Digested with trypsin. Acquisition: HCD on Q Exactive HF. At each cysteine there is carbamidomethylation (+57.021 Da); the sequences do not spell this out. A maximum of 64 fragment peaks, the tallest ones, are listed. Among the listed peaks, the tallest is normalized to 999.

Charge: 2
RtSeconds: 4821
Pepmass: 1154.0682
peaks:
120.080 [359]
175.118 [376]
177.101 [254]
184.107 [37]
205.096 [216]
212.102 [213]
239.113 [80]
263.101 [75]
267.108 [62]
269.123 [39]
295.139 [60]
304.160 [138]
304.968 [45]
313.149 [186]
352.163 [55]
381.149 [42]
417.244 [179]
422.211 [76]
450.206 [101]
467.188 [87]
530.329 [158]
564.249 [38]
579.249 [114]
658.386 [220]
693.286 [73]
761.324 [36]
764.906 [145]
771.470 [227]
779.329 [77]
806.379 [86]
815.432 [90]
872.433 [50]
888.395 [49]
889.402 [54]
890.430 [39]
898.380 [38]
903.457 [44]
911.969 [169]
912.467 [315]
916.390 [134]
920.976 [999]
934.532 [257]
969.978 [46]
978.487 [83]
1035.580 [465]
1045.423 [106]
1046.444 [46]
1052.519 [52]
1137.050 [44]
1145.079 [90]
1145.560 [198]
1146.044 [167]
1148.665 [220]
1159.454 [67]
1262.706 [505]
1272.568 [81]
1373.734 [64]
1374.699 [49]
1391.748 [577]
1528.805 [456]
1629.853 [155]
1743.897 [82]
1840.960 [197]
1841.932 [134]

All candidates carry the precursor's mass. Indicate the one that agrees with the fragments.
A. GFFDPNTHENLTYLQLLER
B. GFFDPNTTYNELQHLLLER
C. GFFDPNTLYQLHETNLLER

A - GFFDPNTHENLTYLQLLER.

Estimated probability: 99%
Peak labels: 120.08 (immonium F); 175.12 (y(1)); 177.10 (a(2)); 184.11 (PN-CO internal); 205.10 (b(2)); 212.10 (PN internal); 239.11 (TH internal); 263.10 (FD internal); 267.11 (HE internal); 295.14 (PNT-H2O internal); 304.16 (y(2)); 313.15 (PNT internal); 352.16 (b(3)); 381.15 (HEN internal); 417.24 (y(3)); 450.21 (PNTH internal); 467.19 (b(4)); 530.33 (y(4)); 564.25 (b(5)); 579.25 (PNTHE internal); 658.39 (y(5)); 761.32 (b(7)-H2O); 764.91 (y(12)^2+); 771.47 (y(6)); 779.33 (b(7)); 815.43 (y(13)^2+); 888.40 (a(8)); 889.40 (b(15)^2+); 898.38 (b(8)-H2O); 911.97 (y(15)-H2O^2+); 912.47 (y(15)-NH3^2+); 916.39 (b(8)); 920.98 (y(15)^2+); 934.53 (y(7)); 969.98 (y(16)-NH3^2+); 978.49 (y(16)^2+); 1035.58 (y(8)); 1145.56 (prec-NH3^2+); 1148.67 (y(9)); 1262.71 (y(10)); 1272.57 (b(11)); 1373.73 (y(11)-H2O); 1391.75 (y(11)); 1528.81 (y(12)); 1629.85 (y(13)); 1743.90 (y(14)); 1840.96 (y(15))